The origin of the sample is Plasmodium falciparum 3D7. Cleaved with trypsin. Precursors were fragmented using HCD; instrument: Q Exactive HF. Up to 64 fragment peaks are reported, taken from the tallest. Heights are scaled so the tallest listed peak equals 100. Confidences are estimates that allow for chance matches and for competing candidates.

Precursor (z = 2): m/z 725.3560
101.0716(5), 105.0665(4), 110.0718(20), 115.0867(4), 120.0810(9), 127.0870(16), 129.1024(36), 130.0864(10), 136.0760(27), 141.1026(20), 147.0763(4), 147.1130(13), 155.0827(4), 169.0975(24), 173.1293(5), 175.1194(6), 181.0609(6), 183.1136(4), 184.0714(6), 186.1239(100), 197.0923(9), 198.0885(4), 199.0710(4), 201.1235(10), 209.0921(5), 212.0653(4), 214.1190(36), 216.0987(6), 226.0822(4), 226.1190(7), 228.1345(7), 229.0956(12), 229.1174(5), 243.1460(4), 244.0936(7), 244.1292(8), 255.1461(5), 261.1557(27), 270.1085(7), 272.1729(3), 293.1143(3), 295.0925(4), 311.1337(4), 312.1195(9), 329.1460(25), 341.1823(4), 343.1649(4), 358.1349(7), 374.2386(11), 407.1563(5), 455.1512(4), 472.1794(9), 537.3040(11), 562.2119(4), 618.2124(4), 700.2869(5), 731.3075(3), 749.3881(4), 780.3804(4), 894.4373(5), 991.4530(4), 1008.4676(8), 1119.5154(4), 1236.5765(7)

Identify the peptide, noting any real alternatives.
NVDINNNEYLNK (confidence 0.99)

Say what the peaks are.
129.1024 y(1)-H2O; 130.0864 y(1)-NH3; 136.0760 immonium Y; 147.1130 y(1); 186.1239 a(2); 197.0923 b(2)-NH3; 201.1235 internal-DI-CO; 214.1190 b(2); 216.0987 internal-NE-CO; 226.0822 internal-NE-H2O; 228.1345 internal-IN; 229.1174 internal-DI; 243.1460 y(2)-H2O; 244.0936 internal-NE; 244.1292 y(2)-NH3; 261.1557 y(2); 293.1143 internal-EY; 311.1337 b(3)-H2O; 312.1195 b(3)-NH3; 329.1460 b(3); 358.1349 internal-NNE; 374.2386 y(3); 407.1563 internal-NEY; 472.1794 internal-NNNE; 537.3040 y(4); 780.3804 y(6); 894.4373 y(7); 991.4530 y(8)-NH3; 1008.4676 y(8); 1236.5765 y(10)

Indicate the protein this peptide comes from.
Uncharacterized protein (PF3D7_1014900, Q8IJP6), residues 2085 to 2096.

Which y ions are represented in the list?
y1, y2, y3, y4, y6, y7, y8 and y10.